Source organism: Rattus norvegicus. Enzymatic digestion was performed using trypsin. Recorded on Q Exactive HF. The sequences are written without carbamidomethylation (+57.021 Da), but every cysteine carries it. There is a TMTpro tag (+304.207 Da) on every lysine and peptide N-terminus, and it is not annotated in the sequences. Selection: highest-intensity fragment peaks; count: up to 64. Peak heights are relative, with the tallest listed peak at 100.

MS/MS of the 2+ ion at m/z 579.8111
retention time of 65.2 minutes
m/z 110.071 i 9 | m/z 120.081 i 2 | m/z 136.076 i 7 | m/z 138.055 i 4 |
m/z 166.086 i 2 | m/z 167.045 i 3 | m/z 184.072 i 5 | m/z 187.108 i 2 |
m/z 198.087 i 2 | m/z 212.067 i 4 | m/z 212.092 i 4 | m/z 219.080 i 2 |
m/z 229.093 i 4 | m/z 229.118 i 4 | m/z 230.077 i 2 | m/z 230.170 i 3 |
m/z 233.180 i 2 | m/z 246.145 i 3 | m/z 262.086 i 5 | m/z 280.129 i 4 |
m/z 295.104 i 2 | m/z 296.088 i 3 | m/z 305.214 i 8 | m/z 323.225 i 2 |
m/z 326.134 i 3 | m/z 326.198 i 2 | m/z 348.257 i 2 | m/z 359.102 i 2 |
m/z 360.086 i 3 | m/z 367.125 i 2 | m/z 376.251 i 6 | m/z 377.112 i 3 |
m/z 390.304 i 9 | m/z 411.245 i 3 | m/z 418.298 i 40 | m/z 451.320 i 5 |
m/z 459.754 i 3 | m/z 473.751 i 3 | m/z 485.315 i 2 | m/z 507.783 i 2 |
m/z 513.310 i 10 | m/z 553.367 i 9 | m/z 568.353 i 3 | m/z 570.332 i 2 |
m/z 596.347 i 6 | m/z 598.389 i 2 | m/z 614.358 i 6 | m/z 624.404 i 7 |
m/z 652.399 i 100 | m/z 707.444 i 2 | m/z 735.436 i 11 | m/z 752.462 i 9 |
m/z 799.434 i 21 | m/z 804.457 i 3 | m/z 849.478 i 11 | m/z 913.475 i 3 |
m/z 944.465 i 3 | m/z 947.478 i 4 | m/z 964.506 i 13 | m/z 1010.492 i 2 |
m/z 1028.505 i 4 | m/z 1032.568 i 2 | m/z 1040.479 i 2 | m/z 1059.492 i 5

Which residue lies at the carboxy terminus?
Leucine or isoleucine, written L/I.

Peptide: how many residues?
Length: 7 residues.

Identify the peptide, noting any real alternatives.
LYAM(ox)NNI
Confidence: 85%
Alternatives: other (15%)

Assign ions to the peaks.
652.399 b3, 418.298 b1, 799.434 b4, 735.436 b4-CH4SO, 849.478 b5-CH4SO, 390.304 a1, 553.367 a2, 305.214 intact tag, 624.404 a3, 136.076 immonium Y, 262.086 int M(ox)N, 229.093 int NN, 229.118 y2-NH3, 913.475 b5, 246.145 y2, 219.080 int AM(ox), 1010.492 b6-NH3

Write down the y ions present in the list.
y2.

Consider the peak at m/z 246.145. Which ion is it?
At m/z 246.145: y2, corresponding to the last 2 residues (NI), charge 1+.

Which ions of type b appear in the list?
b1, b3, b4 and b5.